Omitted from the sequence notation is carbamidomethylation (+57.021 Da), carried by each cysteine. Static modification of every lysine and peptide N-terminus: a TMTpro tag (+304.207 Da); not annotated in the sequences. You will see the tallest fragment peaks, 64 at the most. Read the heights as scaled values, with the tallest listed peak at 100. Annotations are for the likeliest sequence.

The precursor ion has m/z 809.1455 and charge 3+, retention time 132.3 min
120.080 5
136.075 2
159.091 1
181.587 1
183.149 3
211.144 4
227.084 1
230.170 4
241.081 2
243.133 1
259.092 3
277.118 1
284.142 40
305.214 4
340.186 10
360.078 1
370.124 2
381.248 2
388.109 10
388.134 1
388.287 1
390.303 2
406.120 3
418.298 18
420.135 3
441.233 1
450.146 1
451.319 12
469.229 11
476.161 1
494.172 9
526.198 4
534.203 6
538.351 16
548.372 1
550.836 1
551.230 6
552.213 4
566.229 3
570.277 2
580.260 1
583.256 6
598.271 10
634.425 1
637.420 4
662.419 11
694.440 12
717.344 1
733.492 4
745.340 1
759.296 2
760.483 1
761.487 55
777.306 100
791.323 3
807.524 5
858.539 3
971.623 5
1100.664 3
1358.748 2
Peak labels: y1 = 451.32; y2 = 538.35; y3 = 637.42; y4 = 694.44; y5 = 807.52; b1 = 418.30; b3 = 662.42; b4 = 761.49; b5 = 858.54; b6 = 971.62; b7 = 1100.66; b9 = 1358.75; a1 = 390.30; a3 = 634.43; a4 = 733.49; int. PLE = 340.19; int. EEE-H2O = 370.12; int. EEE = 388.13; int. PLEE = 469.23; int. PLEEE = 598.27; int. PLEEEF = 745.34; imm F = 120.08; tag ion = 305.21
Proposed peptide: LPFVPLEEEFILGVSK (very strong)
Mass error: -0.8 ppm
Matched intensity: 45%
Bonds covered: 12 of 15
Taxon: Mus musculus
Residues whose order the peaks leave open: P2-F3, F10-I11

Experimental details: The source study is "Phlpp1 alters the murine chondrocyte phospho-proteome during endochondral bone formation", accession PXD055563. The sample was obtained from Mus musculus. The peptides come from proteins digested with trypsin. The spectra were recorded on Orbitrap Fusion Lumos.